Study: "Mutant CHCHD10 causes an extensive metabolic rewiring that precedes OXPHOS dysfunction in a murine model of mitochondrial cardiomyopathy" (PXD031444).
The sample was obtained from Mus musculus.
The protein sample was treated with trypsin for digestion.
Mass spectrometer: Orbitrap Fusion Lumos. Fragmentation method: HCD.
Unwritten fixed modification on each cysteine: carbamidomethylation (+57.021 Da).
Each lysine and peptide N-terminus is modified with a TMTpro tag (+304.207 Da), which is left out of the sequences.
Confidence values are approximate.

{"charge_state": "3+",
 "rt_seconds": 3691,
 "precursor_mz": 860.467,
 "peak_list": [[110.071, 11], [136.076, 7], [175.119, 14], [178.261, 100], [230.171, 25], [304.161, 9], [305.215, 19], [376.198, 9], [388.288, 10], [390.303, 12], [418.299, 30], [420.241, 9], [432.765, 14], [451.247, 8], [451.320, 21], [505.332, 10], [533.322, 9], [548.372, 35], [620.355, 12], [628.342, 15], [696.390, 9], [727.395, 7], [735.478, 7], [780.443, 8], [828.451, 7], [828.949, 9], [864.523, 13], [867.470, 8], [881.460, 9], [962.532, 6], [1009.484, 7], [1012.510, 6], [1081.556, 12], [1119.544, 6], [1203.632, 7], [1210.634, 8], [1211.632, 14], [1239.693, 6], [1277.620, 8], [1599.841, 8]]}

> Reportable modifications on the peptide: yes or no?
None to report.

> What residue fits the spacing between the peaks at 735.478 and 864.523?
Gap: 129.045 | Match: glutamate (E) | Residue mass: 129.043

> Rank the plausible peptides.
LSTSSSISSADLFDEQRK
Estimated confidence: 0.99

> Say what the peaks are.
ion	m/z
intact tag	305.215
a1	390.303
b1	418.299
y4^2+	432.765
y1	451.320
b2	505.332
y7^2+	620.355
y3	735.478
b5	780.443
y4	864.523
b6	867.470
y17^2+	1081.556
y7	1239.693
y11	1599.841

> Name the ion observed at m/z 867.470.
m/z 867.470 is b6: the first 6 residues (LSTSSS), charge 1+.

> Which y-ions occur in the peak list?
y1, y3, y4, y7, y11 and y17.

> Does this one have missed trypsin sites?
1 skipped, after R17.

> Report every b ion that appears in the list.
b1, b2, b5 and b6.